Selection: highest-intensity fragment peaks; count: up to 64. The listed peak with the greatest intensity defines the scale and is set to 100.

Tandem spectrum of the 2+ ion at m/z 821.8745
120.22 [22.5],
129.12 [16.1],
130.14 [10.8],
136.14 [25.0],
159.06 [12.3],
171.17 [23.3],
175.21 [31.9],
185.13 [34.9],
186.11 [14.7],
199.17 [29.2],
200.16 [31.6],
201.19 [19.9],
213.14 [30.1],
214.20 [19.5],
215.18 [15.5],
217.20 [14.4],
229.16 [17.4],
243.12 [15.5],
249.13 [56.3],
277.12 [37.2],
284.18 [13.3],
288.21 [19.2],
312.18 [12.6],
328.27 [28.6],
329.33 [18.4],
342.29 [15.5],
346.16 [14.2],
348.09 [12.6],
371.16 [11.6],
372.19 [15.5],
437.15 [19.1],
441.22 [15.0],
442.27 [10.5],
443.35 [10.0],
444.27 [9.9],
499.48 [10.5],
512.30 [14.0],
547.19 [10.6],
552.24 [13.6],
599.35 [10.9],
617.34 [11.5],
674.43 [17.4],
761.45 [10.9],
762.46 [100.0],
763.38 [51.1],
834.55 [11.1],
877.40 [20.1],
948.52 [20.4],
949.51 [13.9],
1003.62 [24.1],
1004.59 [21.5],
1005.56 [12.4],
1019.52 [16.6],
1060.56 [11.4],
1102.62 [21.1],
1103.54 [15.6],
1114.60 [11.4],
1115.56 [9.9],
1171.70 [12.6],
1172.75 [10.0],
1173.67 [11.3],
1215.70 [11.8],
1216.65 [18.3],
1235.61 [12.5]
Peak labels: {"y1": 175.21, "y3": 437.15, "y4": 552.24, "y6": 762.46, "y7": 877.40, "y8": 948.52, "y9": 1019.52, "y11": 1235.61, "b2": 277.12, "y10-H2O": 1102.62, "a2": 249.13, "imm(Y)": 136.14, "y6 iso1": 763.38, "y8 iso1": 949.51}
Assignment: FEMDTAADPLDVYR (99%)
Modifications: none | Chemical formula: C72H107N17O25S | Calculated mass: 1641.7345 Da | Intensity explained: 35% | Bond coverage: 9 of 13 | Protein: Anthranilate synthase component 1 (trpE, A0QX93) | Organism: Mycolicibacterium smegmatis | Observed mass: 1641.734 Da

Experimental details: This sample is of Mycolicibacterium smegmatis origin. Cells grown in 7H9 to OD600 0.8, lysed by lysozyme, bead-beating and sonication; proteins run briefly on SDS-PAGE, in-gel trypsin digestion; nanoLC on Orbitrap Fusion, HCD, label-free. The sample: material: whole cells; medium: Middlebrook 7H9; time: mid-exponential phase (OD600 0.8); genotype: wild type. Peptides were produced with trypsin as the protease. Data were collected on Orbitrap Fusion. Expect fragment mass errors of up to 0.5 m/z.